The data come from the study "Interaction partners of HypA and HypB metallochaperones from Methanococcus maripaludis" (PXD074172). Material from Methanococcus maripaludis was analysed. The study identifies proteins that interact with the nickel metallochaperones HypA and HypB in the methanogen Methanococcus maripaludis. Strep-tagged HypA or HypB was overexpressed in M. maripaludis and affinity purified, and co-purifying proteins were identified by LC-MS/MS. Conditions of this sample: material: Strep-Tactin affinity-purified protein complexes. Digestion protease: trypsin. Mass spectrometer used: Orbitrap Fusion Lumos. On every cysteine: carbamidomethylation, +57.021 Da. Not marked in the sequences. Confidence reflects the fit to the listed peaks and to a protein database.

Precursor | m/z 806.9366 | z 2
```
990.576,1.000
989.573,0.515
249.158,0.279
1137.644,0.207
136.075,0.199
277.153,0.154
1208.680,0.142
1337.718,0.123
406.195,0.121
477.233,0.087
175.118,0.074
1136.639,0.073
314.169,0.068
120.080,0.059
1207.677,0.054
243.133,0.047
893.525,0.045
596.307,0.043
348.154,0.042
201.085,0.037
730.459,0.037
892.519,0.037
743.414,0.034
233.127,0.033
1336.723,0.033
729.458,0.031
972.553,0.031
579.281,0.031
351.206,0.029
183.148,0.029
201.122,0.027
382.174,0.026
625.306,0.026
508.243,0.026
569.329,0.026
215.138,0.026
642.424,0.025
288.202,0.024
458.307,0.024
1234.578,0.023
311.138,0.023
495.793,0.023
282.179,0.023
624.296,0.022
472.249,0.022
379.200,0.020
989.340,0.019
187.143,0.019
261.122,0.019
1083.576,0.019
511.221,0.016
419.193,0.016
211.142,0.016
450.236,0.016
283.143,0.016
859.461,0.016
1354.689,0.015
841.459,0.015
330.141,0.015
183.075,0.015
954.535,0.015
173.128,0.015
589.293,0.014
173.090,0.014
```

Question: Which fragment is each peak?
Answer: {"y1": 175.118, "y2": 288.202, "y4": 458.307, "y6": 642.424, "y7": 729.458, "y8": 892.519, "y9": 989.573, "y10": 1136.639, "y11": 1207.677, "y12": 1336.723, "b2": 277.153, "b3": 406.195, "b4": 477.233, "b5": 624.296, "y9-17": 972.553, "a2": 249.158, "a5": 596.307, "internal-EA-28": 173.090, "internal-EA-18": 183.075, "internal-EA": 201.085, "internal-LE-28": 215.138, "internal-PY-28": 233.127, "internal-LE": 243.133, "internal-PY": 261.122, "internal-LEA": 314.169, "internal-EAF-18": 330.141, "internal-EAF": 348.154, "internal-PYSA": 419.193, "internal-PYSALG": 589.293, "imm. F": 120.080, "imm. Y": 136.075}

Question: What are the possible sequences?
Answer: YLEAFPYSALGIIR - 0.99